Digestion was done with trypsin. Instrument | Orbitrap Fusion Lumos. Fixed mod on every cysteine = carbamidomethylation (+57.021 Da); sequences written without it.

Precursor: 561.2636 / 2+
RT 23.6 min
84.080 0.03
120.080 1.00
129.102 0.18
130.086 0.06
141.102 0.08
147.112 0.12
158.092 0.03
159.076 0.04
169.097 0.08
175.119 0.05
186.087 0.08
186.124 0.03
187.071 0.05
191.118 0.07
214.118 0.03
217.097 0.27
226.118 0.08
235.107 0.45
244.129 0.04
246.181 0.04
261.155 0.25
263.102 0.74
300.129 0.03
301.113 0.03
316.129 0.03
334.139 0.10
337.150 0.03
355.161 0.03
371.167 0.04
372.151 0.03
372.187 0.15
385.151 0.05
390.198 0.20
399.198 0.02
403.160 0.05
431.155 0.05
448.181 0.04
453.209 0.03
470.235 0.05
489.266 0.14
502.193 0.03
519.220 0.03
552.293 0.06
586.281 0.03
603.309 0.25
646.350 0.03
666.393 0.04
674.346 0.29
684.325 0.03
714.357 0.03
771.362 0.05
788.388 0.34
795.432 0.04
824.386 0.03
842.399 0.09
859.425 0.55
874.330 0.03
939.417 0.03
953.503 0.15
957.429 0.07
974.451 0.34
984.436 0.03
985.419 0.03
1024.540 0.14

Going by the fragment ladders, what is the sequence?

Precursor record: m/z 561.2636 | charge 2+ | neutral mass 1120.513 Da.

In the y series, reading runs from the C-terminus and begins at water plus a proton (19.018):
y1 147.112: +128.094 = K
y2 261.155: +114.043 = N
y3 390.198: +129.043 = E
y4 489.266: +99.068 = V
y5 603.309: +114.043 = N
y6 674.346: +71.037 = A
y7 788.388: +114.042 = N
y8 859.425: +71.037 = A
y9 974.451: +115.026 = D
End of the y ladder to MH+: 147.07 = F

Reading from the N-terminal end, the b series starts at a proton (1.007):
b2 263.102: +262.095 = perhaps D + F, or M + M (order unknown)
b3 334.139: +71.037 = A
b4 448.181: +114.042 = N
b5 519.220: +71.039 = A

The matched peptide reads FDANANVENK and has a calculated mass of 1120.515 Da.

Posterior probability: 99%
Marked peaks:
147.112: y1
261.155: y2
390.198: y3
489.266: y4
603.309: y5
674.346: y6
788.388: y7
859.425: y8
974.451: y9
263.102: b2
334.139: b3
448.181: b4
519.220: b5
129.102: y1-18
130.086: y1-17
244.129: y2-17
372.187: y3-18
586.281: y5-17
771.362: y7-17
842.399: y8-17
957.429: y9-17
316.129: b3-18
431.155: b4-17
502.193: b5-17
235.107: a2
158.092: AN-28 internal
159.076: DA-28 internal
186.087: AN internal
186.124: NV-28 internal
187.071: DA internal
214.118: NV internal
300.129: NAN internal
301.113: DAN internal
371.167: ANAN internal
372.151: DANA internal
399.198: NANV internal
84.080: imm(K-17)
120.080: imm(F)